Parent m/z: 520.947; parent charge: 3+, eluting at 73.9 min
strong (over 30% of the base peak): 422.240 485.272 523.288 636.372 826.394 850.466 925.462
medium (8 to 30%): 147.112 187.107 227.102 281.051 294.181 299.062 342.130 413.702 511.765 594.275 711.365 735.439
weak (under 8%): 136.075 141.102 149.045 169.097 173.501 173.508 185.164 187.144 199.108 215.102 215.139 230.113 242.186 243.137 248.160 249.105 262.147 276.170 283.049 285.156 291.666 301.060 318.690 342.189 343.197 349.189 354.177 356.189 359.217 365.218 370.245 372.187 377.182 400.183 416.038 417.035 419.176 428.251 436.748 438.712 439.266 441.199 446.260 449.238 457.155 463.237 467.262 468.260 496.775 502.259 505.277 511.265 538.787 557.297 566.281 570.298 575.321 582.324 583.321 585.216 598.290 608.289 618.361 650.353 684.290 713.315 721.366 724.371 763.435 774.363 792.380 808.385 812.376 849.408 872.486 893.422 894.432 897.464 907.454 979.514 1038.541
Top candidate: LKGADPEDVITGAFK
Reliability: 99%
Other possibilities: nothing close
Bond coverage: 13 of 14 | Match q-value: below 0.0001 | Observed mass: 1559.819 Da | Residues whose order the peaks leave open: G3-A4
Fragment assignments:
141.102: b(3)-H2O(2+)
147.112: y(1)
187.107: internal DV-CO
187.144: internal IT-CO
199.108: internal PE-CO
215.102: internal DV
215.139: internal IT
227.102: internal PE
230.113: internal TGA
242.186: b(2)
243.137: b(5)(2+)
262.147: y(5)(2+)
276.170: y(2)-H2O
291.666: b(6)(2+)
294.181: y(2)
318.690: y(6)(2+)
342.130: internal DPE
343.197: internal ITGA
356.189: b(7)(2+)
359.217: y(7)-H2O(2+)
365.218: y(3)
370.245: b(4)
372.187: internal KGAD
377.182: internal TGAF
413.702: b(8)(2+)
422.240: y(4)
441.199: internal PEDV
457.155: internal DPED
463.237: b(9)(2+)
467.262: b(5)-H2O
485.272: b(5)
505.277: y(5)-H2O
511.265: b(10)-NH3(2+)
511.765: b(10)-NH3(2+) isotope
523.288: y(5)
538.787: y(10)(2+)
570.298: b(11)(2+)
582.324: b(6)
618.361: y(6)-H2O
636.372: y(6)
711.365: b(7)
724.371: y(14)(2+)
735.439: y(7)
808.385: b(8)-H2O
826.394: b(8)
850.466: y(8)
897.464: a(9)
907.454: b(9)-H2O
925.462: b(9)
979.514: y(9)
1038.541: b(10)

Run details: Sample origin: Sus scrofa. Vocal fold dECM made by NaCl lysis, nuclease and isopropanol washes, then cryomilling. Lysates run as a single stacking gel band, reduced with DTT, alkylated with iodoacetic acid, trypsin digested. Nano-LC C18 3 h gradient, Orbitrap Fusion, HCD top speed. Experimental condition: material: vocal fold; treatment: native (not decellularized). The proteins had been digested by trypsin. The measurements were made on Orbitrap Fusion.